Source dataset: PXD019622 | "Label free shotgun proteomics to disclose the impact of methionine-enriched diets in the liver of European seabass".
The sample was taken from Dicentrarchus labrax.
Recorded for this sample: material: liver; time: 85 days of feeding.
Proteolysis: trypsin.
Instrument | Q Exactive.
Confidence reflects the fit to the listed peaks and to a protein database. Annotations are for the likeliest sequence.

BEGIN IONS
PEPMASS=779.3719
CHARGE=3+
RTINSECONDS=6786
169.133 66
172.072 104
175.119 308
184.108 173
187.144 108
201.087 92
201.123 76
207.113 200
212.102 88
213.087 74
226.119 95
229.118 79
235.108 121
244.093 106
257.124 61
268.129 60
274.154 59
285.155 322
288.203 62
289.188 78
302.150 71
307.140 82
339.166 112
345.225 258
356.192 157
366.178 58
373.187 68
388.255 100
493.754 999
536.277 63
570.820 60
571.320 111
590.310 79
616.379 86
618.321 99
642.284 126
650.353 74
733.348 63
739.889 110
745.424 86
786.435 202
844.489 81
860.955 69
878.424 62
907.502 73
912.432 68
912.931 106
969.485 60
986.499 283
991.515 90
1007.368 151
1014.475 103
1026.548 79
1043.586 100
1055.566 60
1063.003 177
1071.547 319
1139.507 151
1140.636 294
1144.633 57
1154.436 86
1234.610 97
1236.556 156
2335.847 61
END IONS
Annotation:
y1: 175.119
y3: 345.225
y6: 618.321
y7: 733.348
y9: 986.499
y9^2: 493.754
y16^2: 912.432
y18^2: 1014.475
y19^2: 1063.003
b2: 212.102
b4: 366.178
a2: 184.108
internal PGF: 302.150
internal PGFA: 373.187
internal PRDASD: 642.284
y16^2 M+1: 912.931
Ranked matches: {"NPPGFAFVEFEDPRDASDAVR": "probable"}
Mods: none
Formula: C104H150N28O34
Calculated mass: 2335.0869 Da
Explained intensity: 37%
Bonds covered: 9 of 20
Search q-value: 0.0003
Source protein: Serine/arginine-rich splicing factor 3 (srsf3a, A0A8P4KNI9)
Residues: 48-68
Species: Dicentrarchus labrax
Order not shown by the fragments: N1-P2, A6-D12, P13-R14, A16-D18, A19-V20